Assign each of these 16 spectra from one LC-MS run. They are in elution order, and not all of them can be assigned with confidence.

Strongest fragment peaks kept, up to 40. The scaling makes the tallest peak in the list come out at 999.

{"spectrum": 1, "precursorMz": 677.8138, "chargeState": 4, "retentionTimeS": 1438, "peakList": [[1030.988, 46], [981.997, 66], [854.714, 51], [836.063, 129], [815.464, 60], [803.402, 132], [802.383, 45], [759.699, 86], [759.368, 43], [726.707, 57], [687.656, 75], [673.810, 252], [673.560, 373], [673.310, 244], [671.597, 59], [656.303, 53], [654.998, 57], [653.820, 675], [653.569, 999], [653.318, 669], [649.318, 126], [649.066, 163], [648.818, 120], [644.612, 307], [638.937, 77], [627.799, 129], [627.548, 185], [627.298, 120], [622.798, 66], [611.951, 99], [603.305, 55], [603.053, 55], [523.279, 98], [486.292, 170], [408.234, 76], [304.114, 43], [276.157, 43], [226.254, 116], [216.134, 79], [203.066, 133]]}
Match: SDTESKPLEKEHS[+79.9663]DTESNKPLEK [likely, 75%] or SDTES[+79.9663]KPLEKEHSDTESNKPLEK [unlikely, 10%]
Precursor neutral mass: 2707.226 Da
Fragment assignments (first sequence):
m/z 653.569: parent-98^4+ M+1
m/z 653.820: parent-98^4+ M+2
m/z 653.318: parent-98^4+
m/z 673.560: parent-17^4+
m/z 673.810: parent-17^4+ M+1
m/z 673.310: parent-18^4+
m/z 627.548: y(21)^4+ M+1
m/z 486.292: y(4)
m/z 203.066: b(2)
m/z 627.799: y(21)^4+ M+2
m/z 836.063: y(21)^3+
m/z 627.298: y(21)^4+
m/z 523.279: y(9)^2+
m/z 759.699: y(19)^3+ M+1
m/z 408.234: y(7)^2+
m/z 687.656: y(17)^3+
m/z 622.798: b(11)^2+
m/z 981.997: y(17)-98^2+
m/z 815.464: y(7)
m/z 854.714: b(22)^3+
m/z 1030.988: y(17)^2+
m/z 802.383: y(20)^3+
m/z 304.114: b(3)
m/z 759.368: y(19)^3+
m/z 276.157: y(2)

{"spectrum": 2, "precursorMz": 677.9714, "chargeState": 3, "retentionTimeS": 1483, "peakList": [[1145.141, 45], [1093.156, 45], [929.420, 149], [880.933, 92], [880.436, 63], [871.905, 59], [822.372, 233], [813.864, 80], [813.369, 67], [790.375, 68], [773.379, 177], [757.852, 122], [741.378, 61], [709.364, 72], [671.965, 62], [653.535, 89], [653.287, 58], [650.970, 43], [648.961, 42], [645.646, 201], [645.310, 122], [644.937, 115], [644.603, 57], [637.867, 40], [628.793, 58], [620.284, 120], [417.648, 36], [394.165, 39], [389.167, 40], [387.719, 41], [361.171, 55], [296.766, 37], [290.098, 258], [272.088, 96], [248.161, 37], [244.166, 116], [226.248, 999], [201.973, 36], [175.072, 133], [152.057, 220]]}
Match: SSDVEM[+15.9949]VDAEKS[+79.9663]SAKQPK [possible, 45%] or SSDVEM[+15.9949]VDAEKSS[+79.9663]AKQPK [possible, 45%]
Precursor neutral mass: 2030.892 Da
Fragment assignments (first sequence):
m/z 290.098: b(3)
m/z 822.372: y(14)^2+
m/z 645.646: parent-98^3+ M+1
m/z 773.379: y(14)-98^2+
m/z 929.420: y(16)^2+
m/z 175.072: b(2)
m/z 645.310: parent-98^3+
m/z 757.852: y(13)^2+
m/z 244.166: y(2)
m/z 272.088: b(3)-18
m/z 880.933: y(16)-98^2+ M+1
m/z 813.864: y(14)-17^2+
m/z 790.375: y(14)-64^2+
m/z 813.369: y(14)-18^2+
m/z 880.436: y(16)-98^2+
m/z 671.965: parent-18^3+
m/z 871.905: y(15)^2+
m/z 361.171: a(4)
m/z 648.961: y(17)^3+
m/z 389.167: b(4)

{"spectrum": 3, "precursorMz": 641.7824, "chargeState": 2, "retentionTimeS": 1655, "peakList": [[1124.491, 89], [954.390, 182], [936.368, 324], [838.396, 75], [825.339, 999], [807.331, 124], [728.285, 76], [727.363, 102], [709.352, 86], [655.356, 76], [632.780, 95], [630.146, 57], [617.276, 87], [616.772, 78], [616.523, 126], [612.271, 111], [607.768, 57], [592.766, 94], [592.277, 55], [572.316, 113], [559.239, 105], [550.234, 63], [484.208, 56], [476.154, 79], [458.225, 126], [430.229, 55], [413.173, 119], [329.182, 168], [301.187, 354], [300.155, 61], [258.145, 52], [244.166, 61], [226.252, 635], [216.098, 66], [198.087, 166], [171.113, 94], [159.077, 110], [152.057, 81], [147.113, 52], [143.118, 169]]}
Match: ASGIEPTESS[+79.9663]PK [likely, 75%] or ASGIEPTES[+79.9663]SPK [unlikely, 25%]
Precursor neutral mass: 1281.550 Da
Fragment assignments (first sequence):
m/z 825.339: y(7)
m/z 301.187: a(4)
m/z 936.368: y(8)-18
m/z 954.390: y(8)
m/z 143.118: internal GI-28
m/z 329.182: b(4)
m/z 198.087: b(3)-18
m/z 458.225: b(5)
m/z 807.331: y(7)-18
m/z 413.173: y(7)^2+
m/z 159.077: b(2)
m/z 727.363: y(7)-98
m/z 632.780: parent-18^2+
m/z 171.113: internal GI
m/z 1124.491: y(10)
m/z 728.285: y(6)
m/z 216.098: b(3)
m/z 300.155: internal GIE
m/z 244.166: y(2)
m/z 430.229: a(5)
m/z 147.113: y(1)
m/z 258.145: internal SGI

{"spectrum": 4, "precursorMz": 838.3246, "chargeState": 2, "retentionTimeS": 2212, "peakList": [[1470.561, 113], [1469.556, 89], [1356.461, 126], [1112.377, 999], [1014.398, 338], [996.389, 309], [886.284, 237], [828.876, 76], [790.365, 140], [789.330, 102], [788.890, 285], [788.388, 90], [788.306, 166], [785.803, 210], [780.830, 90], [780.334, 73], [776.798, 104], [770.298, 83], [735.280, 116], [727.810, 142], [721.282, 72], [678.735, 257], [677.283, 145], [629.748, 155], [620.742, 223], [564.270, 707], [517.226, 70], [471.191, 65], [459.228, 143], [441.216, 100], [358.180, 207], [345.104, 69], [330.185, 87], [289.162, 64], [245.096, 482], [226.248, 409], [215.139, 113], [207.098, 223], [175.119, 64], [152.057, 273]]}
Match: KSADDS[+79.9663]SDPEPM[+15.9949]ITS [possible, 50%] or KSADDSS[+79.9663]DPEPM[+15.9949]ITS [unlikely, 35%]
Precursor neutral mass: 1674.635 Da
Fragment assignments (first sequence):
m/z 1112.377: b(10)
m/z 564.270: y(5)
m/z 245.096: internal PM[+15.9949]
m/z 1014.398: b(10)-98
m/z 678.735: b(12)^2+
m/z 886.284: b(8)
m/z 207.098: y(2)
m/z 785.803: b(14)^2+
m/z 358.180: internal PM[+15.9949]I
m/z 788.306: b(8)-98
m/z 629.748: b(12)-98^2+
m/z 459.228: internal PM[+15.9949]IT
m/z 790.365: y(7)
m/z 1356.461: b(12)
m/z 735.280: b(13)^2+
m/z 215.139: internal IT
m/z 1470.561: b(13) M+1
m/z 776.798: b(14)-18^2+
m/z 789.330: parent-98^2+
m/z 1469.556: b(13)
m/z 517.226: b(5)
m/z 471.191: internal PEPM[+15.9949]

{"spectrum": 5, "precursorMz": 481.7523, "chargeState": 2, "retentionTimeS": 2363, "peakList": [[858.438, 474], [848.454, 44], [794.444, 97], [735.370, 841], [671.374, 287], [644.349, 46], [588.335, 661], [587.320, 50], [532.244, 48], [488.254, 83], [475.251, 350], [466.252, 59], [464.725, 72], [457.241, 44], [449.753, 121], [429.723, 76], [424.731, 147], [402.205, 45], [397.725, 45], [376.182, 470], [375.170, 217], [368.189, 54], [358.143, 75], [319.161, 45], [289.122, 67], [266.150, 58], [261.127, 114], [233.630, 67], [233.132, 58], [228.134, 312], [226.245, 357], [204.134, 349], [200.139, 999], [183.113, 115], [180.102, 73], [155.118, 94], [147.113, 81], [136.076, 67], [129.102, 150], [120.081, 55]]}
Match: NLM[+15.9949]LVGDGK [confident, 99%]
Elemental formula: C40H71N11O14S | Theoretical neutral mass: 961.4903 Da | Precursor neutral mass: 961.490 Da | Residues whose order the peaks leave open: none
Fragment assignments:
m/z 200.139: a(2)
m/z 735.370: y(7)
m/z 588.335: y(6)
m/z 376.182: y(4)
m/z 475.251: y(5)
m/z 204.134: y(2)
m/z 228.134: b(2)
m/z 671.374: y(7)-64
m/z 375.170: b(3)
m/z 129.102: y(1)-18
m/z 424.731: y(8)^2+
m/z 449.753: parent-64^2+
m/z 261.127: internal LM[+15.9949]
m/z 488.254: b(4)
m/z 147.113: y(1)
m/z 358.143: b(3)-17
m/z 233.132: internal LM[+15.9949]-28
m/z 368.189: y(7)^2+
m/z 587.320: b(5)
m/z 644.349: b(6)
m/z 319.161: y(3)
m/z 457.241: y(5)-18
m/z 848.454: y(8)

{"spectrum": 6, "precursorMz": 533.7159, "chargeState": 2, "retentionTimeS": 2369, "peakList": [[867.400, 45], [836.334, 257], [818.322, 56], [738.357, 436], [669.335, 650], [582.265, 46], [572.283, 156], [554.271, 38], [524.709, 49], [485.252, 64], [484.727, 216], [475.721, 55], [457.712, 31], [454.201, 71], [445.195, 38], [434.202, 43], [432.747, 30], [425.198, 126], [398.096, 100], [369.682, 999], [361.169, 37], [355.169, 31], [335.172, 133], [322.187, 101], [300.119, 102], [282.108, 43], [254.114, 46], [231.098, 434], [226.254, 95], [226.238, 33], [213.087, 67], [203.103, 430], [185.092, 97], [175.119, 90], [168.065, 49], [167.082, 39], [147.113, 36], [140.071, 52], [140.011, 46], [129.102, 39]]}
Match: TES[+79.9663]PSYFR [confident, 99%]
Elemental formula: C44H64N11O18P | Theoretical neutral mass: 1065.4168 Da | Precursor neutral mass: 1065.417 Da | Residues whose order the peaks leave open: T1-E2
Fragment assignments:
m/z 369.682: y(6)-98^2+
m/z 669.335: y(5)
m/z 738.357: y(6)-98
m/z 231.098: b(2)
m/z 203.103: a(2)
m/z 836.334: y(6)
m/z 484.727: parent-98^2+
m/z 572.283: y(4)
m/z 335.172: y(5)^2+
m/z 300.119: b(3)-98
m/z 322.187: y(2)
m/z 398.096: b(3)
m/z 185.092: internal PS
m/z 175.119: y(1)
m/z 213.087: b(2)-18
m/z 485.252: y(3)
m/z 818.322: y(6)-18
m/z 524.709: parent-18^2+
m/z 867.400: y(7)-98
m/z 434.202: y(7)-98^2+
m/z 167.082: internal PS-18
m/z 554.271: y(4)-18

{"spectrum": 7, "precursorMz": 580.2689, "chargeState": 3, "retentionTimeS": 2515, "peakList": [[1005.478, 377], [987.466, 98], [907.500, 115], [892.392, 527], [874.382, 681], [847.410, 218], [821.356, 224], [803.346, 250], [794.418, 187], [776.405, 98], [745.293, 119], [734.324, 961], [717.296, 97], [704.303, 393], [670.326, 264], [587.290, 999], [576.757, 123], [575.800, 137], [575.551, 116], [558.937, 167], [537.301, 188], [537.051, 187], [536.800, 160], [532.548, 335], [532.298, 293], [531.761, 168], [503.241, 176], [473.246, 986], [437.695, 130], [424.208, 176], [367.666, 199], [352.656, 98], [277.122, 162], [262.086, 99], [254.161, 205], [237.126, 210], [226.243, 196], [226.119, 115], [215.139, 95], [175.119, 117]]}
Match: RPIT[+79.9663]ADSALM[+15.9949]NPNSR [probable, 95%]
Elemental formula: C67H116N23O27PS | Theoretical neutral mass: 1737.7869 Da | Precursor neutral mass: 1737.785 Da | Residues whose order the peaks leave open: R1-P2, I3-D6, P12-S14
Fragment assignments:
m/z 587.290: y(5)
m/z 473.246: y(4)
m/z 734.324: b(6)
m/z 874.382: b(8)-18
m/z 892.392: b(8)
m/z 1005.478: b(9)
m/z 670.326: y(6)-64
m/z 803.346: b(7)-18
m/z 821.356: b(7)
m/z 847.410: y(7)
m/z 237.126: y(4)^2+
m/z 254.161: b(2)
m/z 367.666: b(6)^2+
m/z 794.418: b(8)-98
m/z 424.208: y(7)^2+
m/z 503.241: b(9)^2+
m/z 558.937: parent-64^3+
m/z 437.695: b(8)-18^2+
m/z 576.757: b(10)^2+
m/z 175.119: y(1)
m/z 907.500: b(9)-98
m/z 262.086: internal M[+15.9949]N
m/z 987.466: b(9)-18
m/z 717.296: b(6)-17

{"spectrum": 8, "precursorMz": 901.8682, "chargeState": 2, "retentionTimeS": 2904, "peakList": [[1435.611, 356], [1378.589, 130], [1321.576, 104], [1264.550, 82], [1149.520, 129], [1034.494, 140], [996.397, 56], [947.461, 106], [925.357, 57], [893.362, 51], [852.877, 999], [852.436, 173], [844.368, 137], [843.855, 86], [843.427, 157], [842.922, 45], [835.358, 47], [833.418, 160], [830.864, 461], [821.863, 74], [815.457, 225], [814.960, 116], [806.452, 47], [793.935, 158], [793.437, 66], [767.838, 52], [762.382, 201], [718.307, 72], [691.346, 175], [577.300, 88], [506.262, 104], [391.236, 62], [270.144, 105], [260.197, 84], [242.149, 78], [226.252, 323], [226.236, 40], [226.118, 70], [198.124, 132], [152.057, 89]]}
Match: TS[+79.9663]VGGGDDSNAANADMIK [possible, 50%] or T[+79.9663]SVGGGDDSNAANADMIK [possible, 50%]
Precursor neutral mass: 1801.722 Da
Fragment assignments (first sequence):
m/z 852.877: parent-98^2+
m/z 1435.611: y(15)
m/z 762.382: y(7)
m/z 691.346: y(6)
m/z 833.418: y(8)
m/z 1034.494: y(10)
m/z 1378.589: y(14)
m/z 1149.520: y(11)
m/z 947.461: y(9)
m/z 270.144: b(3)-98
m/z 1321.576: y(13)
m/z 506.262: y(4)
m/z 577.300: y(5)
m/z 260.197: y(2)
m/z 1264.550: y(12)
m/z 718.307: y(15)^2+
m/z 391.236: y(3)
m/z 767.838: y(16)^2+
m/z 893.362: parent-17^2+

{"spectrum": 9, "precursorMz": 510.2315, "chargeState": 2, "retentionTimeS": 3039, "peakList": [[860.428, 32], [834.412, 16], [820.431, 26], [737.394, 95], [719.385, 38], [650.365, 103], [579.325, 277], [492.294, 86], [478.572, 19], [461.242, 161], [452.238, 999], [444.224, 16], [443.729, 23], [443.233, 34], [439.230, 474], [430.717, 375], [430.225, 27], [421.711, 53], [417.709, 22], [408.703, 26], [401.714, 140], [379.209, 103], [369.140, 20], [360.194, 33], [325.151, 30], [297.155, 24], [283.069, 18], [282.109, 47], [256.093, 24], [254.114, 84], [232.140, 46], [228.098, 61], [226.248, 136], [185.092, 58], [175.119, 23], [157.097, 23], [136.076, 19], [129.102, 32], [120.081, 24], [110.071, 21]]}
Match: TT[+79.9663]SASLFGR [likely, 65%] or T[+79.9663]TSASLFGR [unlikely, 35%]
Precursor neutral mass: 1018.448 Da
Fragment assignments (first sequence):
m/z 579.325: y(5)
m/z 461.242: parent-98^2+
m/z 379.209: y(3)
m/z 650.365: y(6)
m/z 737.394: y(7)
m/z 492.294: y(4)
m/z 185.092: b(2)-98
m/z 232.140: y(2)
m/z 719.385: y(7)-18
m/z 360.194: y(7)-18^2+
m/z 820.431: y(8)-98
m/z 120.081: immonium F
m/z 175.119: y(1)
m/z 283.069: b(2)

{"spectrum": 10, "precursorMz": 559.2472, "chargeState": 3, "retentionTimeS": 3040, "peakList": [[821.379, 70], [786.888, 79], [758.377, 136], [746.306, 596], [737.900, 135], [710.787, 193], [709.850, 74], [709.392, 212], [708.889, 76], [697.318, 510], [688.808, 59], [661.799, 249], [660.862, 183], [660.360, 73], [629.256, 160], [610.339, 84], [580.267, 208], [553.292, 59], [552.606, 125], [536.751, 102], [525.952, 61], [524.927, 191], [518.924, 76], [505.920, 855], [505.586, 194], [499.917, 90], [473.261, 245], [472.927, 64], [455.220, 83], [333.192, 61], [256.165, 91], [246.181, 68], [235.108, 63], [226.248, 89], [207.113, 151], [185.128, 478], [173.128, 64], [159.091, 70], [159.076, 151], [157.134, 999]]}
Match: ALAYSYS[+79.9663]HQQNWK [confident, 98%]
Elemental formula: C73H103N20O24P | Theoretical neutral mass: 1674.7192 Da | Precursor neutral mass: 1674.720 Da | Residues whose order the peaks leave open: A1-L2, S5-N11, W12-K13
Fragment assignments:
m/z 157.134: a(2)
m/z 746.306: y(11)^2+
m/z 697.318: y(11)-98^2+
m/z 185.128: b(2)
m/z 661.799: y(10)-98^2+
m/z 580.267: y(9)-98^2+
m/z 710.787: y(10)^2+
m/z 629.256: y(9)^2+
m/z 207.113: internal AY-28
m/z 536.751: y(8)-98^2+
m/z 256.165: b(3)
m/z 455.220: y(7)-98^2+
m/z 159.091: immonium W
m/z 235.108: internal AY
m/z 333.192: y(2)

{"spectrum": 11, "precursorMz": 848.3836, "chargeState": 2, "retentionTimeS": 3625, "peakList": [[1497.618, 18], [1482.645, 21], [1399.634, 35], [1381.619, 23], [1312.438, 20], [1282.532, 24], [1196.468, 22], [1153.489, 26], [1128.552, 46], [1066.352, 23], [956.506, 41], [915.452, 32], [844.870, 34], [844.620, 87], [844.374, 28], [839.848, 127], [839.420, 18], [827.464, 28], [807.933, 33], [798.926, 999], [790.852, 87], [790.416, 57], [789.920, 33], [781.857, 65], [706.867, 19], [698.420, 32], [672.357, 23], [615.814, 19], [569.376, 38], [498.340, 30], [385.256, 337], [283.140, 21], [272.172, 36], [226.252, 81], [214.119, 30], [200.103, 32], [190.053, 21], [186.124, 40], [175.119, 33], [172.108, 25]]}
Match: NVSIEADQESLAS[+79.9663]PR [likely, 70%] or NVSIEADQES[+79.9663]LASPR [unlikely, 15%]
Precursor neutral mass: 1694.753 Da
Fragment assignments (first sequence):
m/z 186.124: a(2)
m/z 272.172: y(2)
m/z 175.119: y(1)
m/z 214.119: b(2)
m/z 1153.489: y(10)
m/z 1282.532: y(11)
m/z 283.140: b(3)-18
m/z 1482.645: y(13)

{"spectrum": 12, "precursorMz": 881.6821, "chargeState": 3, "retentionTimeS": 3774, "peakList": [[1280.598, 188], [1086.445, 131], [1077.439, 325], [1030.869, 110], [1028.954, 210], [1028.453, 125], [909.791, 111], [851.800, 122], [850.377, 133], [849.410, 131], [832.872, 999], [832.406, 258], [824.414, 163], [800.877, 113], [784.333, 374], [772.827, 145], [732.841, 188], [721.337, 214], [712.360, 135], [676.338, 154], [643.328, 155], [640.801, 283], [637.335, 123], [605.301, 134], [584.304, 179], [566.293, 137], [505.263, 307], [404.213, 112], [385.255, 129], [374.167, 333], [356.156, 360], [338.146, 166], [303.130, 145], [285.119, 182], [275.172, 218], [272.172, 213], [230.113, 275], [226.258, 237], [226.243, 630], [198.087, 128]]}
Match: ASGSAPIAGLSDTSS[+79.9663]DS[+79.9663]EESETEQK [unlikely, 20%] or ASGSAPIAGLSDTS[+79.9663]SDS[+79.9663]EESETEQK [unlikely, 15%] or ASGSAPIAGLS[+79.9663]DTSSDS[+79.9663]EESETEQK [unlikely, 15%] or ASGSAPIAGLSDTS[+79.9663]S[+79.9663]DSEESETEQK [unlikely, 10%]
Precursor neutral mass: 2642.024 Da
Fragment assignments (first sequence):
m/z 356.156: b(5)-18
m/z 374.167: b(5)
m/z 505.263: y(4)
m/z 275.172: y(2)
m/z 721.337: y(6)
m/z 285.119: b(4)-18
m/z 584.304: b(7)
m/z 303.130: b(4)
m/z 566.293: b(7)-18
m/z 712.360: b(9)
m/z 850.377: y(7)
m/z 1086.445: y(20)-98^2+
m/z 198.087: b(3)-18
m/z 637.335: b(8)-18
m/z 404.213: y(3)
m/z 909.791: y(15)^2+

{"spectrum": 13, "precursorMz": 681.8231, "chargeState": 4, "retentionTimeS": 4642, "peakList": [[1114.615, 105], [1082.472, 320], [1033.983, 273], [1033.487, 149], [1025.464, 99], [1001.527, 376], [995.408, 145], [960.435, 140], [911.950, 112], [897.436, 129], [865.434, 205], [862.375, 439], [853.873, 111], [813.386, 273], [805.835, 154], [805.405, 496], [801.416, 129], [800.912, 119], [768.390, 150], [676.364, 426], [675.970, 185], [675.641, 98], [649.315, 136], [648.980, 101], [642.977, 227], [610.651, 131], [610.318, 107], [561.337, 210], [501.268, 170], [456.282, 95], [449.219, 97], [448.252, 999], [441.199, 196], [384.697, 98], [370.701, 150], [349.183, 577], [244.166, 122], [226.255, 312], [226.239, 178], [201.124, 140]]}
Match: KVVEGDS[+79.9663]AEEDENKLPVEDIVSSR [probable, 90%]
Elemental formula: C110H183N30O48P | Theoretical neutral mass: 2723.2539 Da | Precursor neutral mass: 2723.263 Da | Residues whose order the peaks leave open: K1-E4, G5-E9, D11-K14, P16-V17, S22-R24
Fragment assignments:
m/z 448.252: y(4)
m/z 349.183: y(3)
m/z 805.405: y(7)
m/z 862.375: b(15)^2+
m/z 676.364: y(6)
m/z 1001.527: y(9)
m/z 1082.472: b(19)^2+
m/z 1033.983: b(19)-98^2+ M+1
m/z 813.386: b(15)-98^2+
m/z 561.337: y(5)
m/z 865.434: y(15)^2+
m/z 441.199: internal PVED
m/z 501.268: y(9)^2+
m/z 805.835: b(14)^2+
m/z 768.390: b(8)-98
m/z 1033.487: b(19)-98^2+
m/z 995.408: b(9)
m/z 960.435: b(17)^2+
m/z 801.416: y(14)^2+ M+1
m/z 897.436: b(9)-98
m/z 800.912: y(14)^2+
m/z 610.318: b(6)-18
m/z 1114.615: y(10)
m/z 384.697: b(8)-98^2+
m/z 449.219: b(9)-98^2+
m/z 456.282: b(4)

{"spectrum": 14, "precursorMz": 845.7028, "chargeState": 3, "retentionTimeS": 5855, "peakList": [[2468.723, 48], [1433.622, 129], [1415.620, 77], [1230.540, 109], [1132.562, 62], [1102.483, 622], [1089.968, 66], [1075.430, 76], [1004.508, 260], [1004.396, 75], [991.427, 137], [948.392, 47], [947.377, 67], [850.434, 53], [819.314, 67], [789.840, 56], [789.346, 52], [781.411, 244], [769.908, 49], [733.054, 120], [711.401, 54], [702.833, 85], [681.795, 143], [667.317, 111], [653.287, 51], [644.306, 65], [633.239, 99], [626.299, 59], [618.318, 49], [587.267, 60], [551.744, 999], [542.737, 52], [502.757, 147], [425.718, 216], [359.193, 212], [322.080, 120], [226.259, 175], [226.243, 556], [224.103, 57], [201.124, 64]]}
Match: LSGTPGMTMDWQGAPGS[+79.9663]PSSYTVK [probable, 90%]
Elemental formula: C106H164N27O39PS2 | Theoretical neutral mass: 2534.0859 Da | Precursor neutral mass: 2534.087 Da | Residues whose order the peaks leave open: L1-S2, G3-T4, P5-M7, T8-D10, W11-Q12, P15-S17, P18-K24
Fragment assignments:
m/z 551.744: y(10)^2+
m/z 1102.483: y(10)
m/z 1004.508: y(10)-98
m/z 781.411: y(7)
m/z 425.718: y(8)-98^2+
m/z 359.193: b(4)
m/z 502.757: y(10)-98^2+
m/z 991.427: b(10)
m/z 1433.622: b(14)
m/z 322.080: internal PGS[+79.9663]
m/z 1230.540: y(12)
m/z 633.239: internal PGMTMD
m/z 1415.620: b(14)-18
m/z 644.306: b(7)
m/z 201.124: b(2)
m/z 1132.562: y(12)-98
m/z 587.267: y(11)^2+
m/z 626.299: b(7)-18
m/z 850.434: y(8)-98
m/z 542.737: y(10)-18^2+

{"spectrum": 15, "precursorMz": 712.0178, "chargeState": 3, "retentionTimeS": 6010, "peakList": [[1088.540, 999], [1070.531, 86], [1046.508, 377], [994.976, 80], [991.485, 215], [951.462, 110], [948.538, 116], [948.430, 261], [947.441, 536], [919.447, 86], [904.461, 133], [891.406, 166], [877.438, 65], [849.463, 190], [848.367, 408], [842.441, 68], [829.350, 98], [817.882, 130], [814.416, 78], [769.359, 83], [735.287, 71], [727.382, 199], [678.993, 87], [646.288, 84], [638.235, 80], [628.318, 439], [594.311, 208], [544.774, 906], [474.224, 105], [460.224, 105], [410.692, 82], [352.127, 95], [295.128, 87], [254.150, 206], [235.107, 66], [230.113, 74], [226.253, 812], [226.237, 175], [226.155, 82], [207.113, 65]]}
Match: IHYS[+79.9663]GPLVVPSGNMDQVLK [likely, 65%] or IHY[+79.9663]SGPLVVPSGNMDQVLK [unlikely, 20%]
Precursor neutral mass: 2133.032 Da
Fragment assignments (first sequence):
m/z 1088.540: y(10)
m/z 544.774: y(10)^2+
m/z 947.441: b(8)
m/z 848.367: b(7)
m/z 1046.508: b(9)
m/z 991.485: y(9)
m/z 594.311: y(11)^2+
m/z 849.463: b(8)-98
m/z 904.461: y(8)
m/z 948.538: b(9)-98
m/z 474.224: b(8)^2+
m/z 1070.531: y(10)-18
m/z 919.447: a(8)
m/z 638.235: b(5)
m/z 735.287: b(6)

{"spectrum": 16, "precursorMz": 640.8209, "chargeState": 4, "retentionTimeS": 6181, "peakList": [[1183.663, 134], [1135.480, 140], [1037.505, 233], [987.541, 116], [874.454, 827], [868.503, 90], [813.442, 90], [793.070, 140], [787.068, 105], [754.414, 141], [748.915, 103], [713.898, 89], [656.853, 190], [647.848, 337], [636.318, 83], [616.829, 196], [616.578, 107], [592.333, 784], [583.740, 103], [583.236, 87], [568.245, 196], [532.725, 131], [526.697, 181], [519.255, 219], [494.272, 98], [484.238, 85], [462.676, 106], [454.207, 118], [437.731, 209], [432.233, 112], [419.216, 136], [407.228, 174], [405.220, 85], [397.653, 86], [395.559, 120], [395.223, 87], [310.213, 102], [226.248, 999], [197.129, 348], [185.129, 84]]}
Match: LSGYHT[+79.9663]PVEAIEPVIPHHELGGK [likely, 65%] or LS[+79.9663]GYHTPVEAIEPVIPHHELGGK [unlikely, 25%]
Precursor neutral mass: 2559.254 Da
Fragment assignments (first sequence):
m/z 874.454: y(8)
m/z 592.333: y(11)^2+
m/z 197.129: internal PV
m/z 647.848: y(12)-18^2+
m/z 1037.505: b(10)-98
m/z 519.255: b(10)-98^2+
m/z 437.731: y(8)^2+
m/z 568.245: b(10)^2+
m/z 656.853: y(12)^2+
m/z 1135.480: b(10)
m/z 419.216: b(8)-98^2+
m/z 1183.663: y(11)
m/z 532.725: b(9)^2+
m/z 395.559: y(11)^3+ M+1
m/z 987.541: y(9)
m/z 748.915: y(14)^2+
m/z 310.213: internal PVI
m/z 494.272: y(9)^2+
m/z 813.442: y(15)^2+
m/z 395.223: y(11)^3+
m/z 185.129: internal AI
m/z 636.318: parent-18^4+

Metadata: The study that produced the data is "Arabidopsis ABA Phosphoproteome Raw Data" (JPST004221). The biological material was derived from Arabidopsis thaliana. Sample conditions: strain: Col-0; genotype: wild type; material: root; treatment: abscisic acid (ABA); dose: 50 µM; time: 0 min; extract: phosphopeptide enrichment (HAMMOC). Protein digestion was performed with trypsin. Setup: Q Exactive, HCD.